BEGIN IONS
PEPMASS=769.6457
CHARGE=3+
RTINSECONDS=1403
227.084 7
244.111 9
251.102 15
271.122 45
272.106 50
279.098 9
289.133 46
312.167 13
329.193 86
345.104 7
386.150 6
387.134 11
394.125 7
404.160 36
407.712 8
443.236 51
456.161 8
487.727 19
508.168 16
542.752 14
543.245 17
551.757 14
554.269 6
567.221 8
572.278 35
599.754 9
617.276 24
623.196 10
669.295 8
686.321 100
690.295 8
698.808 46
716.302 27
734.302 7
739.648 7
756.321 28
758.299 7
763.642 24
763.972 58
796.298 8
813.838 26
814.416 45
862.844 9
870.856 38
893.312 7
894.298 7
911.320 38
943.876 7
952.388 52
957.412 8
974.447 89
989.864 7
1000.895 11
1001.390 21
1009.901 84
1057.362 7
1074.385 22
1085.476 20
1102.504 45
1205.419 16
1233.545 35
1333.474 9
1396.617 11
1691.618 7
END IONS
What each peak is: y(3) +PGR at 329.193, y(4) +N at 443.236, y(5) +E at 572.278, y(6) +N at 686.321, y(7) +K at 814.416, y(7)(2+) at 407.712, y(8) +C[+57.0215] at 974.447, y(8)(2+) at 487.727, y(9) +Q at 1102.504, y(9)(2+) at 551.757, y(10) +M at 1233.545, y(10)(2+) at 617.276, y(11) +Y at 1396.617, y(11)(2+) at 698.808, y(12)(2+) +D at 756.321, y(13)(2+) +D at 813.838, y(14)(2+) +N at 870.856, y(15)(2+) +Y at 952.388, y(16)(2+) +D at 1009.901, y(17)(3+) +K at 716.302, b(2) +C[+57.0215]K at 289.133, b(3) +D at 404.160, b(4) +Y at 567.221, b(6) +ND at 796.298, b(7) +D at 911.320, b(7)(2+) at 456.161, b(8) +Y at 1074.385, b(9) +M at 1205.419, b(10) +Q at 1333.474, b(15)(2+) at 989.864, y(3)-NH3 at 312.167, y(5)-H2O at 554.269, y(6)-NH3 at 669.295, y(8)-NH3 at 957.412, y(9)-NH3 at 1085.476, y(9)-H2O(2+) at 542.752, y(9)-NH3(2+) at 543.245, y(11)-NH3(2+) at 690.295, y(15)-NH3(2+) at 943.876, y(16)-H2O(2+) at 1000.895, y(16)-NH3(2+) at 1001.390, b(2)-H2O at 271.122, b(2)-NH3 at 272.106, b(3)-H2O at 386.150, b(3)-NH3 at 387.134, b(7)-H2O at 893.312, b(7)-NH3 at 894.298, b(8)-NH3 at 1057.362, precursor-H2O(3+) at 763.642, precursor-NH3(3+) at 763.972, int. DY-CO at 251.102, int. DY at 279.098, int. NDD at 345.104, int. DDY at 394.125, int. DYND at 508.168
Best hit: C[+57.0215]KDYNDDYMQC[+57.0215]KNENPGR [confident, 99%]
PTMs: carbamidomethylation on C1 and carbamidomethylation on C11
Formula: C92H139N29O35S3
Calculated monoisotopic mass: 2305.9151 Da
Error: +0.1 ppm
Matched intensity: 95%
Cleavages seen: 15 of 17
Species: Chaetomium thermophilum

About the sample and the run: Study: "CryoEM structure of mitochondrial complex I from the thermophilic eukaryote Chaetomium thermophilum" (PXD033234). The sample material stems from Thermochaetoides thermophila. Recorded for this sample: material: purified mitochondrial complex I. Proteolytic enzyme: trypsin. Instrument and fragmentation method: Orbitrap Fusion Lumos, HCD.